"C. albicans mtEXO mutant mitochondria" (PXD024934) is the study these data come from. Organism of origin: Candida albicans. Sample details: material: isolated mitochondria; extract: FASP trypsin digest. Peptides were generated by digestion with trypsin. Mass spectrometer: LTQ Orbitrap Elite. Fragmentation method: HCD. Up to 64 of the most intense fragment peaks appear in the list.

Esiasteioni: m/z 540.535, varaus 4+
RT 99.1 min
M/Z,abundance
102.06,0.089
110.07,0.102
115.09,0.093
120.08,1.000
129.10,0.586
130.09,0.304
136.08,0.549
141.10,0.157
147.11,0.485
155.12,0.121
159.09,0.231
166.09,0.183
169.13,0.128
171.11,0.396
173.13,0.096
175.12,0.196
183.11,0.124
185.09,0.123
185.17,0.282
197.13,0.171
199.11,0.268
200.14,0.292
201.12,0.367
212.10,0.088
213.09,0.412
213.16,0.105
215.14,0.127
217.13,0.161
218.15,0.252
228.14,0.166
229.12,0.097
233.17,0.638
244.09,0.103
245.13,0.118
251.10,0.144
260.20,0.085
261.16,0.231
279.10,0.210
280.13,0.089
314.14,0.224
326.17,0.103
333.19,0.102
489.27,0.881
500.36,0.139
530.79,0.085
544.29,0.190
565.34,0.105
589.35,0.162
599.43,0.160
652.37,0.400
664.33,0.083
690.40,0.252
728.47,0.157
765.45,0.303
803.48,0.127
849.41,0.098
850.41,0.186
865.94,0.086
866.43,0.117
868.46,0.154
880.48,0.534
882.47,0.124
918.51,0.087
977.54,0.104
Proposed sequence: APFLSEDEDKKIELPNWK
Match probability: 0.90
Formula: C99H151N23O31 | Theoretical neutral mass: 2158.0946 Da | Bonds covered: 4 of 17 | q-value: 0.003 | Protein: Ubiquinol-cytochrome c chaperone domain-containing protein (CAALFM_C602460CA, Q5AC35) | Species: Candida albicans
Peak assignments: 147.11: y1, 333.19: y2, 544.29: y4, 865.94: y14++, 129.10: y1-H2O, 130.09: y1-NH3, 141.10: a2, 102.06: immonium E, 120.08: immonium F, 159.09: immonium W, 866.43: y14++ isotope